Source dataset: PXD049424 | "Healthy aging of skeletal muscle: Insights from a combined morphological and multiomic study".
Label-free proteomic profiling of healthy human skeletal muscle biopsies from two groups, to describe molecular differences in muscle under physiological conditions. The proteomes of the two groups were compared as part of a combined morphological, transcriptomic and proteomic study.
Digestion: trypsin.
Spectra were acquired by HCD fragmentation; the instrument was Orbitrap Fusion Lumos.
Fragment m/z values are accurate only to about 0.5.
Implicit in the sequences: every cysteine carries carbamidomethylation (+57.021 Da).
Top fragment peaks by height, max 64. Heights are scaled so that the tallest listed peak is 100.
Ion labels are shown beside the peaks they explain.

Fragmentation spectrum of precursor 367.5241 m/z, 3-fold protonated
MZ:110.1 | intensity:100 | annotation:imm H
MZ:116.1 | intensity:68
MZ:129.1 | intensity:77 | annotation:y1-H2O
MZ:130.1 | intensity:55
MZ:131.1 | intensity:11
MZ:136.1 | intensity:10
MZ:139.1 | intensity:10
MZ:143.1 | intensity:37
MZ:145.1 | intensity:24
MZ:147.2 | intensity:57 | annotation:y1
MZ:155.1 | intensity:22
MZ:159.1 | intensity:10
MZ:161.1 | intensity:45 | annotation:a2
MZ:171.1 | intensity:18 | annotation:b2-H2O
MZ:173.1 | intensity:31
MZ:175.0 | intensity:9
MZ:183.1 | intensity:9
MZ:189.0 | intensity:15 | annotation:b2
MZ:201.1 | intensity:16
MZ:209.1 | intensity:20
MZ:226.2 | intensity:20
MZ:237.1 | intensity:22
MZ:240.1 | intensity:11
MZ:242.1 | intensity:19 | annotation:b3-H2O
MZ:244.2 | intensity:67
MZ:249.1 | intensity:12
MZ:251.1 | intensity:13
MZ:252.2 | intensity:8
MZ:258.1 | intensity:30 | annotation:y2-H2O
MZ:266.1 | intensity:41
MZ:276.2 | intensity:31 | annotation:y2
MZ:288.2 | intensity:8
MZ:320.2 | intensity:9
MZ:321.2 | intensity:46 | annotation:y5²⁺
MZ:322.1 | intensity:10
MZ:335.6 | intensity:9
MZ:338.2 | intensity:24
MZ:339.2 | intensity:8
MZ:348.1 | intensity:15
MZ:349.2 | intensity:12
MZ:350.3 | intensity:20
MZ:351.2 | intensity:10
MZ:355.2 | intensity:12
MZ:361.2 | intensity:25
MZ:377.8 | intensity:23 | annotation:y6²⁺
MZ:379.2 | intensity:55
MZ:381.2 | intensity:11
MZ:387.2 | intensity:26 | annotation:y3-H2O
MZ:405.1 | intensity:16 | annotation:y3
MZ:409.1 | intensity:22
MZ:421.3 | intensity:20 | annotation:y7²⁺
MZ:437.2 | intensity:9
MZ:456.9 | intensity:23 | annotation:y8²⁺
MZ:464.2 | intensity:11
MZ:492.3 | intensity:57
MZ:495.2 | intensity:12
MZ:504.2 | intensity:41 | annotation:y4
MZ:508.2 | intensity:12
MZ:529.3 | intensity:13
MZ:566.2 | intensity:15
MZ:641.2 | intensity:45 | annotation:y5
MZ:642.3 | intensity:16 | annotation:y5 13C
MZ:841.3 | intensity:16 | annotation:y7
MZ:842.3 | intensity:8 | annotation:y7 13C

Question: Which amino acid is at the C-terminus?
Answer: Lysine, i.e. K.

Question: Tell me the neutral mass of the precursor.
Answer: Taking the proton mass 1.00728 off the m/z and then multiplying by 3 gives 1099.550 Da.

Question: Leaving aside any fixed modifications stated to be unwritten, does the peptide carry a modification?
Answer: No, nothing to report.

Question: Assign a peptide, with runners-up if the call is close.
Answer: STASLHVEEK
Est. probability: 99%
Other candidates: none close

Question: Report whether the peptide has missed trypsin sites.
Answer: It has none.